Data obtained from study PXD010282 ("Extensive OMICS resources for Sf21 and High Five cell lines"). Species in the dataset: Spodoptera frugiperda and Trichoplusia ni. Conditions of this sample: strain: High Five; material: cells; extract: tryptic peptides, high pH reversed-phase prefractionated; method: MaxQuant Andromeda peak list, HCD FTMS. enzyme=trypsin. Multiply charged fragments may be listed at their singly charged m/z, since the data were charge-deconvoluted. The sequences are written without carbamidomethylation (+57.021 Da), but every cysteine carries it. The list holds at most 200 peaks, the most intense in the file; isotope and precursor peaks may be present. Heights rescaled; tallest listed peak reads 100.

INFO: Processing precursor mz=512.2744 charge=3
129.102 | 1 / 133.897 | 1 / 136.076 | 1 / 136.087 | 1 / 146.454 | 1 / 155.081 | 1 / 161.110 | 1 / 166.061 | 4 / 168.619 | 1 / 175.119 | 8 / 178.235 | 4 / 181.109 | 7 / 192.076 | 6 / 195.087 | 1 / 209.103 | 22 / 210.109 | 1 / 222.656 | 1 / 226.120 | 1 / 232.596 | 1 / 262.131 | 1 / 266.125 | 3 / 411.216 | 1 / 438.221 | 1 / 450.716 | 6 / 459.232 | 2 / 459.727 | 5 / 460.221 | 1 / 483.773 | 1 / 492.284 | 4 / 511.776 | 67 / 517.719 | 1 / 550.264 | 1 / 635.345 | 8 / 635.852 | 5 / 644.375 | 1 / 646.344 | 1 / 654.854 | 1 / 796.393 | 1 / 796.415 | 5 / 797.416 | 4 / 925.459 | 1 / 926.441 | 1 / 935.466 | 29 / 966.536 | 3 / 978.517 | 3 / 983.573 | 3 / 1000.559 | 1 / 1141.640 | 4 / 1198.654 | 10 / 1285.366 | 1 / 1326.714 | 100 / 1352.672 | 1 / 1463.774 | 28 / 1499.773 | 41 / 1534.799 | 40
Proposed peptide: AHGAGSAPAIEELRR
Match confidence: 99%
Alternatives: none
Formula: C64H107N23O21
Mass error: +0.1 ppm
Share of listed intensity explained: 55%
Protein match: non-specific serine/threonine protein kinase (LOC113501576, A0A7E5WD53)
Position in protein: 566-580
Observed mass: 1533.801 Da
Marked peaks:
y1+	175.119
y3++	222.656
y8++	492.284
y10+	1141.640
y11+	1198.654
y12++	635.345
y13+	1326.714
y14+	1463.774
b2+	209.103
b3+	266.125
y8-NH3+	966.536
y8-NH3++	483.773
y13-H2O++	654.854
a2+	181.109
p+	1534.799
int HG	195.087
y12++ iso1	635.852